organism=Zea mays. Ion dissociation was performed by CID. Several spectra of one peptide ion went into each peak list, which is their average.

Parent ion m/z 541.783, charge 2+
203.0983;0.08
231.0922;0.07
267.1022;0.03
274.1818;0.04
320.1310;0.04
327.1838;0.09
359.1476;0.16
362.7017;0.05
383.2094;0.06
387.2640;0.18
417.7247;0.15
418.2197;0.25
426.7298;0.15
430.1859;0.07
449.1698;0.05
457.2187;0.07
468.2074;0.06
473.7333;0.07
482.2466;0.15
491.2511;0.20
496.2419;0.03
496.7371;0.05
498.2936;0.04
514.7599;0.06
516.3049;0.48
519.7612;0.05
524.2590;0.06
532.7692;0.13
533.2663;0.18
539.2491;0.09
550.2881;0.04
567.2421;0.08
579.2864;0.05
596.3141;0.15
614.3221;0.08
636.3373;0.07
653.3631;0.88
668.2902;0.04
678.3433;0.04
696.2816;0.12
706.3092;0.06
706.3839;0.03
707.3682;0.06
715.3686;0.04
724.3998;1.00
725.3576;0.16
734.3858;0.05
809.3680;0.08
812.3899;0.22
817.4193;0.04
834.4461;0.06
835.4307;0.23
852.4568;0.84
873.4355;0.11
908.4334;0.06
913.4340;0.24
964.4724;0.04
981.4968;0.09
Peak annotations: 274.18: y2, 387.26: y3, 516.30: y4, 653.36: y5, 327.18: y5 2+, 724.40: y6, 362.70: y6 2+, 852.46: y7, 426.73: y7 2+, 981.50: y8, 491.25: y8 2+, 231.09: b2, 359.15: b3, 430.19: b4, 567.24: b5, 696.28: b6, 809.37: b7, 908.43: b8, 498.29: y4-H2O, 636.34: y5-NH3, 706.38: y6-H2O, 707.37: y6-NH3, 834.45: y7-H2O, 835.43: y7-NH3, 417.72: y7-H2O 2+, 418.22: y7-NH3 2+, 964.47: y8-NH3, 482.25: y8-H2O 2+, 203.10: a2, 539.25: a5, 668.29: a6, 532.77: precursor-H2O 2+, 533.27: precursor-NH3 2+, 267.10: int. HE
Best candidate: TEQAHELVR, 99%
Share of listed intensity explained: 77%
Backbone bonds with an ion: 8 of 8
Residues the ladder does not order: none